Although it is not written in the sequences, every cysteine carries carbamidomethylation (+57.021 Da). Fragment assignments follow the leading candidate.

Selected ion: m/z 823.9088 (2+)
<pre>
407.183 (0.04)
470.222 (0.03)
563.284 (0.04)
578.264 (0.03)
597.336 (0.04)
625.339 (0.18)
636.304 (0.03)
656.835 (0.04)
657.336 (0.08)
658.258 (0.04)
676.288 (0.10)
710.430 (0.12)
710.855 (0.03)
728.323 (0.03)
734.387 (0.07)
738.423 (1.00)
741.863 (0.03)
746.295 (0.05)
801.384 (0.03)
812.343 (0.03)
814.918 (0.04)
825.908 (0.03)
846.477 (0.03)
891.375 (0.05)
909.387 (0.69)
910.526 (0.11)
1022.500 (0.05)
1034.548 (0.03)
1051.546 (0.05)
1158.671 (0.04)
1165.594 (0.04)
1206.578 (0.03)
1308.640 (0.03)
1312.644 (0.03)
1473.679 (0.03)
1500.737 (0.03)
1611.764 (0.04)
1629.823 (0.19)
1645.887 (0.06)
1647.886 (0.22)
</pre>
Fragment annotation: y7 812.343, y8 909.387, b5 625.339, b6 738.423, b9 1051.546, b10 1165.594, b11 1312.644, b11^2 656.835, b13 1500.737, y8-H2O 891.375, b13-H2O^2 741.863, a6 710.430, PSENFT internal 676.288
Best match: HFINLIPSENFTSQ
ID confidence: firm
PTMs: none | Mass error: -4.2 ppm | Explained intensity: 62% | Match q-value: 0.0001 | Protein: Serine hydroxymethyltransferase (PDIGIT_LOCUS7655, A0A9W4XJU3) | Species: Periconia digitata | Stretches of unproven order: H1-L5, S8-E9, T12-S13

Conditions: Sampled organism(s): Periconia digitata. The sample: strain: Y3 (CNCM I-4278); material: mycelium. Proteins were proteolysed with trypsin. Instrument | timsTOF Pro.